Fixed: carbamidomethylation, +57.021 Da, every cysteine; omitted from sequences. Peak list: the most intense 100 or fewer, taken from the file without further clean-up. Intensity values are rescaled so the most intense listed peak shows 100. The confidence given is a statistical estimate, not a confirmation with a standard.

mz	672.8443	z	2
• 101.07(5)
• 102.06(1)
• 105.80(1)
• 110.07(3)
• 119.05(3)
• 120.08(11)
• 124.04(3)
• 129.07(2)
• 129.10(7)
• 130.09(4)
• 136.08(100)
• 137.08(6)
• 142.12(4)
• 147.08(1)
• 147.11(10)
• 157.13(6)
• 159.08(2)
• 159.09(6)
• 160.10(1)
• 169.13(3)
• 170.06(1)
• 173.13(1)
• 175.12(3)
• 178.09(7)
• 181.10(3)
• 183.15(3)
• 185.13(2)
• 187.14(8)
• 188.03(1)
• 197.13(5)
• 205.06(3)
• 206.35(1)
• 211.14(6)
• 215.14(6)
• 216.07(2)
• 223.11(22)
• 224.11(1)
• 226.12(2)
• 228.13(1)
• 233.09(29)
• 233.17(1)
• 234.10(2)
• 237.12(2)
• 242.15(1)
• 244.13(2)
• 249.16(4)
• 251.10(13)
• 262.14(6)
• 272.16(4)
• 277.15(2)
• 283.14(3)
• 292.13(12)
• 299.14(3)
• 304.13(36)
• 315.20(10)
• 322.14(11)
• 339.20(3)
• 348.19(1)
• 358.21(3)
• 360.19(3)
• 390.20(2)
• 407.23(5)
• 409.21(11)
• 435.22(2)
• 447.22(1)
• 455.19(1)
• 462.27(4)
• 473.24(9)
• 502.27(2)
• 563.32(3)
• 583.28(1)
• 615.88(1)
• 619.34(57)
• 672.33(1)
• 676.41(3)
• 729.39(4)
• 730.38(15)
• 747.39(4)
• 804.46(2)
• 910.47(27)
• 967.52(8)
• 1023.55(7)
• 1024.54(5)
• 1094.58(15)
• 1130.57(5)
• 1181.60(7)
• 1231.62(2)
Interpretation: YSALYQPLFDK (confidence 99%)
Modified residues: none | Formula: C65H93N13O18 | Monoisotopic mass: 1343.6762 Da | Share of listed intensity explained: 77% | Bonds covered: 7 of 10 | Protein's organism: Danio rerio | Measured neutral mass: 1343.674 Da | Stretches of unproven order: Y1-S2, Y5-Q6, P7-L8
Peaks accounted for: immonium Q 101.07; immonium F 120.08; y(1)-H2O 129.10; y(1)-NH3 130.09; immonium Y 136.08; immonium Y isotope 137.08; y(1) 147.11; int(AL-CO) 157.13; int(SA) 159.08; int(PL-CO) 183.15; int(AL) 185.13; int(PL) 211.14; a(2) 223.11; a(2) isotope 224.11; int(QP) 226.12; b(2)-H2O 233.09; b(2)-H2O isotope 234.10; y(2)-H2O 244.13; int(LY-CO) 249.16; b(2) 251.10; y(2) 262.14; int(SAL) 272.16; int(LY) 277.15; int(YQ) 292.13; b(3)-H2O 304.13; b(3) 322.14; int(QPL) 339.20; int(ALY) 348.19; int(PLF) 358.21; a(4) 407.23; y(3) 409.21; b(4) 435.22; y(7)-NH3 2+ 447.22; int(PLFD) 473.24; int(LYQP) 502.27; y(5) 619.34; y(6)-H2O 729.39; y(6)-NH3 730.38; y(7) 910.47; y(8) 1023.55; y(9) 1094.58

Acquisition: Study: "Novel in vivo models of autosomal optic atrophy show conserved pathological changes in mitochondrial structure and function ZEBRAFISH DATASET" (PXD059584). The sample was taken from Danio rerio. The sample: material: larval heads. The digesting enzyme was trypsin. The experiment used Q Exactive as its mass spectrometer. Fragment peaks have been charge-reduced to 1+ wherever their charge could be determined.